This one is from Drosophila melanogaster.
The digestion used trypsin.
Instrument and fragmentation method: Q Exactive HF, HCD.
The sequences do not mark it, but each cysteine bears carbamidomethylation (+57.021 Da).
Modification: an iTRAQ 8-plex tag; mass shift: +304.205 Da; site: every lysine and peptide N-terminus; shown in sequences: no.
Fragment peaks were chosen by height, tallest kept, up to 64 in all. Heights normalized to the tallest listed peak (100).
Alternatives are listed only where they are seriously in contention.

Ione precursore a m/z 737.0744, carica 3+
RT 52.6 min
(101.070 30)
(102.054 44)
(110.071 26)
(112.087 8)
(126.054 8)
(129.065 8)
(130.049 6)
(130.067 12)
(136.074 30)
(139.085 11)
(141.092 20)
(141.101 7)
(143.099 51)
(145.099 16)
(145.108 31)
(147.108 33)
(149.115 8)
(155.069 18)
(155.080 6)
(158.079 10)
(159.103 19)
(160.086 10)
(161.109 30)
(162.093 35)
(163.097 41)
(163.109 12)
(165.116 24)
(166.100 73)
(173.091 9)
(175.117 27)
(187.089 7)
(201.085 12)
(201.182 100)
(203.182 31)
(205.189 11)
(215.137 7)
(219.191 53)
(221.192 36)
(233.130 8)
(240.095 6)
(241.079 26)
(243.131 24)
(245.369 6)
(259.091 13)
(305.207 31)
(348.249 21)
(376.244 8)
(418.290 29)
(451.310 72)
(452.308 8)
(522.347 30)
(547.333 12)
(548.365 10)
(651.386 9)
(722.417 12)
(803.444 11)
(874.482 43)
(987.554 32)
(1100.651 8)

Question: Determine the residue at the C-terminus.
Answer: Residue: lysine (K).

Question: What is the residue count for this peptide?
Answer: The peptide has 14 residues.

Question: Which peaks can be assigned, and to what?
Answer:
451.310,y1
522.347,y2
651.386,y3
722.417,y4
418.290,b1
547.333,b2
803.444,b4
874.482,b5
987.554,b6
1100.651,b7
101.070,immonium Q
102.054,immonium E
305.207,intact tag

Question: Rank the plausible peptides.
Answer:
  LEQQALLEEEAEAK [near certain]

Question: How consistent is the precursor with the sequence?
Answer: Computed m/z 737.0772, giving -3.9 ppm error.

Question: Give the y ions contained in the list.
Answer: y1, y2, y3 and y4.

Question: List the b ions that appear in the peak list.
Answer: b1, b2, b4, b5, b6 and b7.